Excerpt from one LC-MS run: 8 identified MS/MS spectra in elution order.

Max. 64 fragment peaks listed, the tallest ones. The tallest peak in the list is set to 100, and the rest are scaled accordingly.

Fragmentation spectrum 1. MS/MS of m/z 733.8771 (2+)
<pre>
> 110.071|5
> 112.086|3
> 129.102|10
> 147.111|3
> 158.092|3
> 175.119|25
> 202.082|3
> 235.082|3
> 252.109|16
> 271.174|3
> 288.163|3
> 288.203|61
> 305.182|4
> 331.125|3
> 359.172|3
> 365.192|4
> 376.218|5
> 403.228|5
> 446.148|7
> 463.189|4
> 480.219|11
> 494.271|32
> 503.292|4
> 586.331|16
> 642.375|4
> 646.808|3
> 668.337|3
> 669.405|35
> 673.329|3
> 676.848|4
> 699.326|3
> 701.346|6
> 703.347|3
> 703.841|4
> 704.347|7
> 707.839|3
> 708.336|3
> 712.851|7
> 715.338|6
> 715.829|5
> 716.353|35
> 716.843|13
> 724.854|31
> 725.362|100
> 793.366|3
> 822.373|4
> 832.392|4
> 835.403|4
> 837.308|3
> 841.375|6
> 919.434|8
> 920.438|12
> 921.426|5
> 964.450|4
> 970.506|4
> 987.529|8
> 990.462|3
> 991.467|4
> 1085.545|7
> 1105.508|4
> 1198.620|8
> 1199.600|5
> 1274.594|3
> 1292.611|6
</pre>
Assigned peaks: y1 +R (175.119) | y4 +QLS (503.292) | y8 (987.529) | y8^2 (494.271) | y11^2 +HLD (676.848) | b2 +NH (252.109) | b3 +L (365.192) | b4 +D (480.219) | b7 +QAR (835.403) | b8 +E (964.450) | b11 +QLS (1292.611) | b11^2 (646.808) | y1-NH3 (158.092) | y8-NH3 (970.506) | y9-NH3 (1085.545) | y10-NH3 (1198.620) | y11-NH3^2 (668.337) | b2-NH3 (235.082) | b4-NH3 (463.189) | prec-NH3^2 (725.362) | imm. H (110.071) | imm. R-NH3 (112.086)
Proposed sequence: NHLDQAREQLSR
Chance of being right: 99%

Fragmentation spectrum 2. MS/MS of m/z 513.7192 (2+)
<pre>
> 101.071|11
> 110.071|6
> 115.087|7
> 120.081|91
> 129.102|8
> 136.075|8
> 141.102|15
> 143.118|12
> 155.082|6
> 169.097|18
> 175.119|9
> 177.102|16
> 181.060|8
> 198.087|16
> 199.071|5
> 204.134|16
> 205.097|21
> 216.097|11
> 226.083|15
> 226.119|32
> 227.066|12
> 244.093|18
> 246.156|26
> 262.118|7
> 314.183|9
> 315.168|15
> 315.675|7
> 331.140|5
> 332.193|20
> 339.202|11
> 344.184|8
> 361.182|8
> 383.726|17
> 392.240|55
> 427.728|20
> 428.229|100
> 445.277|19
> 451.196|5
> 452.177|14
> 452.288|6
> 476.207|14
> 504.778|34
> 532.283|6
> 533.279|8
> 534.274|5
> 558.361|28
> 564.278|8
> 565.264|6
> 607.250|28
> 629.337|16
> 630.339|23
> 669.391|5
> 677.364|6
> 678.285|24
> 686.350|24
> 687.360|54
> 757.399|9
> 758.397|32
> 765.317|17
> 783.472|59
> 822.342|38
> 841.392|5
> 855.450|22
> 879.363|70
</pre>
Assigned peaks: y1 +R (175.119) | y2 +A (246.156) | y3 +D (361.182) | y4 +D (476.207) | y5 +M (607.250) | y6 +A (678.285) | y7 +S (765.317) | y8 +G (822.342) | y9 +G (879.363) | b2 +FG (205.097) | b3 +G (262.118) | b4-H2O (331.140) | a2 (177.102) | int GSA-H2O (198.087) | int GSA (216.097) | imm. F (120.081)
Proposed sequence: FGGSAMDDAR
Chance of being right: 99%
Apparently also in the isolation window: QDPQLIQGK (2+), giving y2 (204.134) | b2 (244.093) | y3 (332.193) | y4 (445.277) | y5 (558.361) | y7 (783.472)

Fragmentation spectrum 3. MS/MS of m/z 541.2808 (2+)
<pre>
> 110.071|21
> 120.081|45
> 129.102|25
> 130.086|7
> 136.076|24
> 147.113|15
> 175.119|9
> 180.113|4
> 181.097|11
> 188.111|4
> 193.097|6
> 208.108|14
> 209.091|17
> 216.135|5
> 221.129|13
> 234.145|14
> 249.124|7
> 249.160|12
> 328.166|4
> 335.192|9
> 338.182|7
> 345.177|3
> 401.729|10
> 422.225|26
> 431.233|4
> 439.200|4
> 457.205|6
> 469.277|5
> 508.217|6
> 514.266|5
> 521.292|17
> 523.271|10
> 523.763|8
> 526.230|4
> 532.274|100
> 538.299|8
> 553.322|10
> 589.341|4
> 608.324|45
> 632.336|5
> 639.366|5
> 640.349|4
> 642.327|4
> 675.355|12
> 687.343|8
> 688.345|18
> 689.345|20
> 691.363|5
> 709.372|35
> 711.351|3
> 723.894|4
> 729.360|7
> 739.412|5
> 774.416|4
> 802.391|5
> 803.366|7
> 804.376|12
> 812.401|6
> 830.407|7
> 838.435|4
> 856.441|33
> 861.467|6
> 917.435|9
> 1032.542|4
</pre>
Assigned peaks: y1 +K (147.113) | y2 +S (234.145) | y3 +T (335.192) | y4 +S (422.225) | y5 +V (521.292) | y6 +S (608.324) | y7 +T (709.372) | y8 +F (856.441) | y1-H2O (129.102) | y1-NH3 (130.086) | y2-H2O (216.135) | y7-H2O (691.363) | y8-H2O (838.435) | b2-H2O (208.108) | b2-NH3 (209.091) | b4-NH3 (457.205) | b6-H2O (642.327) | b7-H2O (729.360) | b8-H2O (830.407) | b9-H2O (917.435) | prec-H2O^2 (532.274) | int FT-CO (221.129) | int FT (249.124) | imm. F (120.081)
Proposed sequence: QPFTSVSTSK
Chance of being right: 99%

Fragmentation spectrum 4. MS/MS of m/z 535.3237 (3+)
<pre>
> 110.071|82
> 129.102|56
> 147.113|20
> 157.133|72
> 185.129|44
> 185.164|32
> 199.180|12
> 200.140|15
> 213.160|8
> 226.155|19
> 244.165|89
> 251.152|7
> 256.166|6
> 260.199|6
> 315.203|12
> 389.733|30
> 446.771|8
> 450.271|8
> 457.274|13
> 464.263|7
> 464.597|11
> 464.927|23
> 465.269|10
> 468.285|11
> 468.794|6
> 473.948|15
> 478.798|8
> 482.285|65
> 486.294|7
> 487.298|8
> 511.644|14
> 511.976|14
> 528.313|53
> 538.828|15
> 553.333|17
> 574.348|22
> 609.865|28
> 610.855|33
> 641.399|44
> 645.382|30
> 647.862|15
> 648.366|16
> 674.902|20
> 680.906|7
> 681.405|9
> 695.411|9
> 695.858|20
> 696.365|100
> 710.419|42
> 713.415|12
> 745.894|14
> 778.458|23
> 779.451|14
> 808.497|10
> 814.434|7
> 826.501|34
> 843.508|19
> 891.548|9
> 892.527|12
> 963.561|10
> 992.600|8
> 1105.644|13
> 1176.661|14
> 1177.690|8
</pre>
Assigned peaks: y1 +K (147.113) | y2 +P (244.165) | y3 +A (315.203) | y5 +AA (457.274) | y6 +A (528.313) | y7 +I (641.399) | y8 +H (778.458) | y8^2 (389.733) | y9 +L (891.548) | y10 +T (992.600) | y11^2 +L (553.333) | y12^2 +D (610.855) | y13^2 +K (674.902) | y13^3 (450.271) | y14^2 +A (710.419) | y14^3 (473.948) | y15^3 +L (511.644) | b2 +AL (185.129) | b3 +A (256.166) | b7 (713.415) | b8 +L (826.501) | b9 +H (963.561) | b9^2 (482.285) | b10^2 +I (538.828) | b11^2 +A (574.348) | b12^2 +A (609.865) | b13^2 +A (645.382) | b14^2 +A (680.906) | y1-H2O (129.102) | y2-H2O (226.155) | b7-H2O (695.411) | b8-H2O (808.497) | a2 (157.133) | int AK (200.140) | int LH (251.152) | imm. H (110.071) | y15^3 iso1 (511.976) | b14^2 iso1 (681.405)
Proposed sequence: ALAKDLTLHIAAAAPK
Chance of being right: 99%

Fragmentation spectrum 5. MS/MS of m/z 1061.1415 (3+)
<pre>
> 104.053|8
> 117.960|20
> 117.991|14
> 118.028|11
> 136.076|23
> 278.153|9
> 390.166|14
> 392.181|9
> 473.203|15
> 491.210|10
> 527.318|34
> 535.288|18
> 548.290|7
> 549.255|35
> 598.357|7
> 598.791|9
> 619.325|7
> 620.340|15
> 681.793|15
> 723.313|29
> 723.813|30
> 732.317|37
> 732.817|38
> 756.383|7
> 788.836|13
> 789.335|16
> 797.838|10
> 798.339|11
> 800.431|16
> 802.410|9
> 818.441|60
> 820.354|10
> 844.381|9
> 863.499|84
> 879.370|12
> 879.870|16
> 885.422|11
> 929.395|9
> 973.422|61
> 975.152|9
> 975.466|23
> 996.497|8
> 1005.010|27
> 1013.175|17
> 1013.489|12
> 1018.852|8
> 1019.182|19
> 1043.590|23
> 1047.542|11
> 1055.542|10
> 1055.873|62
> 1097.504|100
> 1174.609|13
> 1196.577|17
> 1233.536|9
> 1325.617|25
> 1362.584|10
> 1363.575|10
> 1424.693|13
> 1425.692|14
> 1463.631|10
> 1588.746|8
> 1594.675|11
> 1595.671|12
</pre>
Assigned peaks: y2 +MK (278.153) | y5 +NGV (548.290) | y6 +A (619.325) | y7 +H (756.383) | y8 +E (885.422) | y10 +PD (1097.504) | y10^2 (549.255) | y11 +V (1196.577) | y11^2 (598.791) | y12 +E (1325.617) | y13 +V (1424.693) | b7 (844.381) | b8 +E (973.422) | b10 +PY (1233.536) | b11 +E (1362.584) | b11^2 (681.793) | b12 +T (1463.631) | b12^2 (732.317) | b13 +M (1594.675) | b13^2 (797.838) | b14^2 +Y (879.370) | b12-H2O^2 (723.313) | b13-H2O^2 (788.836) | int EPY (390.166) | int YVE (392.181) | imm. M (104.053) | imm. Y (136.076) | b12-H2O^2 iso1 (723.813) | b12^2 iso1 (732.817) | b13-H2O^2 iso1 (789.335) | b13^2 iso1 (798.339) | b14^2 iso1 (879.870) | b11 iso1 (1363.575) | y13 iso1 (1425.692) | b13 iso1 (1595.671)
Proposed sequence: DENDRLTEPYETMYVEVPDEHANGVMK
Chance of being right: 99%

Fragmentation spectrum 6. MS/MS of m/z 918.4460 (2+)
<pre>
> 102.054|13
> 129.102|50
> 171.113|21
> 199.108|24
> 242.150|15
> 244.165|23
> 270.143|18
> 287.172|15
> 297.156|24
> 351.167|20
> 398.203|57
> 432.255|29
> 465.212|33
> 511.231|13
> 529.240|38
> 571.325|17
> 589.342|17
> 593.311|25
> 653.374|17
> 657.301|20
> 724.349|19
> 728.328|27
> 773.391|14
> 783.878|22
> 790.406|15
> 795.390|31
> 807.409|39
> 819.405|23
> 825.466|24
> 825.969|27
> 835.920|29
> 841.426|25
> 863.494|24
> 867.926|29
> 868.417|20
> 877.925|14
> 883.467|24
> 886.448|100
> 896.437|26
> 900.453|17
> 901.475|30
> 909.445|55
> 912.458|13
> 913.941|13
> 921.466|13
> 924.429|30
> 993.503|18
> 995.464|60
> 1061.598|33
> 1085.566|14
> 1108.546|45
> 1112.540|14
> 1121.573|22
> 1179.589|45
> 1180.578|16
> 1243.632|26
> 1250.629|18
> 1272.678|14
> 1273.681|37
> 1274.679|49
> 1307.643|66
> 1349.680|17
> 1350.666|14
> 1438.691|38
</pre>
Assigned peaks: y3 +KGM(ox) (351.167) | y4 +N (465.212) | y5 +K (593.311) | y6 +M (724.349) | y7 +A (795.390) | y8 +E (924.429) | y9 +A (995.464) | y10 +L (1108.546) | y11 +A (1179.589) | y12 +A (1250.629) | y13 +G (1307.643) | y14 +M (1438.691) | y15^2 +Q (783.878) | y16^2 +A (819.405) | y17^2 +P (867.926) | b2 +TP (199.108) | b3 +A (270.143) | b4 +Q (398.203) | b5 +M (529.240) | b7 +GA (657.301) | b8 +A (728.328) | b9 +L (841.426) | b10 +A (912.458) | b12 +EA (1112.540) | b16^2 (807.409) | b17^2 +G (835.920) | y3-CH4SO (287.172) | b5-H2O (511.231) | a2 (171.113) | a3 (242.150) | prec-CH4SO^2 (886.448) | prec-H2O^2 (909.445) | int PAQ (297.156) | imm. E (102.054)
Proposed sequence: TPAQMGAALAEAMKNKGM(ox)
Chance of being right: 99%

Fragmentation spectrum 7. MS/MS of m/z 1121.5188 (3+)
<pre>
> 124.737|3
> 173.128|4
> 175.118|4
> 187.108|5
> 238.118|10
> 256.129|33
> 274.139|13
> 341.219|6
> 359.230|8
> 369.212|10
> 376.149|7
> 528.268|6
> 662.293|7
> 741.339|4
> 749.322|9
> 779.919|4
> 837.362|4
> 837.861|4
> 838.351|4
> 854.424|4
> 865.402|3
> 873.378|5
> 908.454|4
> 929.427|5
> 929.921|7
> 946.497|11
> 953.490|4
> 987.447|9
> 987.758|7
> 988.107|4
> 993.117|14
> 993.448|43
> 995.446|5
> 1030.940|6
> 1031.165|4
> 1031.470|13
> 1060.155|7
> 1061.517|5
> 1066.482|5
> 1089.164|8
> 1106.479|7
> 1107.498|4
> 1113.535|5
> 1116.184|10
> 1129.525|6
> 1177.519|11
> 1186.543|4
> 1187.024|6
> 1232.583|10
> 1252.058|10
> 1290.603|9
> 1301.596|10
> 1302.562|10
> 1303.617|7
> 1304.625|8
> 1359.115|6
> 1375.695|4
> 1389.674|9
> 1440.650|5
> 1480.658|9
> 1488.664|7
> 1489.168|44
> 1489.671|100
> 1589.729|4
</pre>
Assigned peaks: y1 +R (175.118) | y4 +HIC (528.268) | y8 (946.497) | y9 +D (1061.517) | y11 +GN (1232.583) | y12 +A (1303.617) | y26^2 (1488.664) | b2 +VS (187.108) | b3 +S (274.139) | b16^2 (929.427) | y21-NH3^2 (1177.519) | b3-H2O (256.129) | b4-H2O (369.212) | int PYD (376.149) | b16^2 iso1 (929.921) | y12 iso1 (1304.625)
Proposed sequence: VSSLPYDVMNHREAEEMAAGNDASFLHICR
Chance of being right: 90%

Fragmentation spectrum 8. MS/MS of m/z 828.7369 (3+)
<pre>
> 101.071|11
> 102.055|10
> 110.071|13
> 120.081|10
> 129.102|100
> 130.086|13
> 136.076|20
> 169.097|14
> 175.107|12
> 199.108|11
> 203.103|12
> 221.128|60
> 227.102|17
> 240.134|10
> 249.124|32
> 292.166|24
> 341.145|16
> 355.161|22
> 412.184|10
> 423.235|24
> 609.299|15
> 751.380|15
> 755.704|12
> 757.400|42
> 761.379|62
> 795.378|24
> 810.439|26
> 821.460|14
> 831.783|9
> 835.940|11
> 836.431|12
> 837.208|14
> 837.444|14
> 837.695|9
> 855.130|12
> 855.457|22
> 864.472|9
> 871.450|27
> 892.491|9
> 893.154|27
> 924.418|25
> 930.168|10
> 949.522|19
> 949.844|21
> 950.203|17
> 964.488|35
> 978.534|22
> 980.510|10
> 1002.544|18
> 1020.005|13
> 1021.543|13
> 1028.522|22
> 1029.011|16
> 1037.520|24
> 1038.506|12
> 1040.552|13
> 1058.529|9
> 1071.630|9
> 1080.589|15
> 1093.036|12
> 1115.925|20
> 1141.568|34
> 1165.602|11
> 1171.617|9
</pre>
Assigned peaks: y6 (757.400) | y10 (1171.617) | y14^2 (835.940) | y15^2 +A (871.450) | y16^2 +W (964.488) | y17^2 +Q (1028.522) | y18^2 +E (1093.036) | y19^2 +P (1141.568) | y19^3 (761.379) | b2 +TT (203.103) | y9-NH3 (1040.552) | y17-NH3^2 (1020.005) | a2 (175.107) | int PEQ (355.161) | imm. Q (101.071) | imm. E (102.055)
Proposed sequence: TTPEQWAEQLENTKAPWGEIR
Chance of being right: 90%

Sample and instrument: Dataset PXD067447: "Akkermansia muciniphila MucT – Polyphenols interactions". Sample: Akkermansia muciniphila ATCC BAA-835. Sample conditions: strain: MucT (ATCC BAA-835); material: cells; medium: basal medium; treatment: vehicle control; time: 12 h. Peptides were produced with trypsin as the protease. The peptide ions were fragmented by HCD; the mass spectrometer was Orbitrap Exploris 480.